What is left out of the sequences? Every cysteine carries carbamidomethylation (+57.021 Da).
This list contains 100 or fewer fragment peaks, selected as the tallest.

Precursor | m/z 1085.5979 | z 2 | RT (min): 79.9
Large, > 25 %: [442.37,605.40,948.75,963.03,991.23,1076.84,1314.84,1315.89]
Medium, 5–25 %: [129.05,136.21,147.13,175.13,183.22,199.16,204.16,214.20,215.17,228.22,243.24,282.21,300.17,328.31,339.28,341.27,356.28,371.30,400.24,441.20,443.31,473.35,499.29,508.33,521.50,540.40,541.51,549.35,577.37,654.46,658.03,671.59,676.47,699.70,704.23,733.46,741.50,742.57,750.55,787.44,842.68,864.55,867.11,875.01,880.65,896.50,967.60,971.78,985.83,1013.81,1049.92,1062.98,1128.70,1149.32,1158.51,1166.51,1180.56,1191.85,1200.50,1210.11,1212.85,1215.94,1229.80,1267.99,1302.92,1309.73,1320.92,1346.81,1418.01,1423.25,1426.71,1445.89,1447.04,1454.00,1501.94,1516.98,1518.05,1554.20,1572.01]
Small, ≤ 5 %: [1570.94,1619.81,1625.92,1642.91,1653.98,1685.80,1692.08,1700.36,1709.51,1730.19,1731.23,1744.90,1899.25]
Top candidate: NVNINVAVQTENGLYVPVVK
Certainty: 99%
Mass error: +0.9 ppm; Intensity explained: 18%; Cleavages seen: 7 of 19; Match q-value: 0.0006; Observed mass: 2169.181 Da
Fragment annotation: y1 at 147.13; y4 at 442.37; y12 at 1346.81; y13 at 1445.89; y14 at 1516.98; y16 at 1730.19; b2 at 214.20; b4 at 441.20; b6 at 654.46; y2-H2O at 228.22; a3 at 300.17; b3 or y3-NH3 at 328.31; p-H2O++ at 1076.84; immonium Y at 136.21; y4 M+1 at 443.31; y13 M+1 at 1447.04; y16 M+1 at 1731.23

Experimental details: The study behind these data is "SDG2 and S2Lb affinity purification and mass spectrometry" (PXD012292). Organism of origin: Arabidopsis thaliana. Affinity purification-mass spectrometry was used to identify proteins interacting with the Arabidopsis histone H3K4 methyltransferase SDG2 and the COMPASS-like subunit S2Lb. Immunoprecipitates from myc-SDG2 and S2Lb-GFP expressing seedlings were compared with wild-type seedling controls across biological replicates. The sample: material: seedlings; time: 10 days old. Digest: trypsin. The experiment used Orbitrap Fusion as its mass spectrometer. The fragment scans are low resolution (about ±0.5 m/z).